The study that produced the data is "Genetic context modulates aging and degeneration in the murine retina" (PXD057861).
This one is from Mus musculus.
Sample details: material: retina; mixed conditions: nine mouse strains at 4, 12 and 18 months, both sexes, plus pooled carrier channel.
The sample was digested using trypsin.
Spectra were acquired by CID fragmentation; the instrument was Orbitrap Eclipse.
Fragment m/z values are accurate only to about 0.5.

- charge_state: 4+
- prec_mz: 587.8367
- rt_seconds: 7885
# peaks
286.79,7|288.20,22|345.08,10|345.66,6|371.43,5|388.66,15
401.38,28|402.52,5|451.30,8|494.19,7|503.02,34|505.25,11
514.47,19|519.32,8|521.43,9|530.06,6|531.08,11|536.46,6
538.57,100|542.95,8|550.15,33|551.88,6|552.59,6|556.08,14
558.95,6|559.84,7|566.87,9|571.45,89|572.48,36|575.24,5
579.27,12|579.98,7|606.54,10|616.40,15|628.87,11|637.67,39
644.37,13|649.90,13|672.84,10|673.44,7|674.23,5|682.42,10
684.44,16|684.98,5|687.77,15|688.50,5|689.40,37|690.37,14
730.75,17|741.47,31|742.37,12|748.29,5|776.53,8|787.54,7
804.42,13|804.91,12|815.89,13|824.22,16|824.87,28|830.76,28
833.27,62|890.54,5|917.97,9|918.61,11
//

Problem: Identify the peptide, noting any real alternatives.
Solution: (+304.21)-LTAVSNNAGVDNFGLGLLLR
ID confidence: very high

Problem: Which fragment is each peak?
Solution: 571.45 (y5); 833.27 (b14^2); 637.67 (y12^2); 689.40 (b4); 572.48 (y5+i); 503.02 (b7^2); 741.47 (y7); 830.76 (y16^2); 401.38 (y3); 288.20 (y2); 514.47 (y4); 684.44 (y6); 616.40 (b10^2); 690.37 (b4+i); 804.42 (b13^2); 742.37 (y7+i); 672.84 (y13^2); 917.97 (b16^2); 519.32 (b2); 776.53 (b5); 890.54 (b6); 402.52 (y3+i); 371.43 (y7^2)

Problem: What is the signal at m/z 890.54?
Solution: m/z 890.54 = b6; the first 6 residues (LTAVSN), charge 1+.

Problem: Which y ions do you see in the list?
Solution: y2, y3, y4, y5, y6, y7, y12, y13 and y16.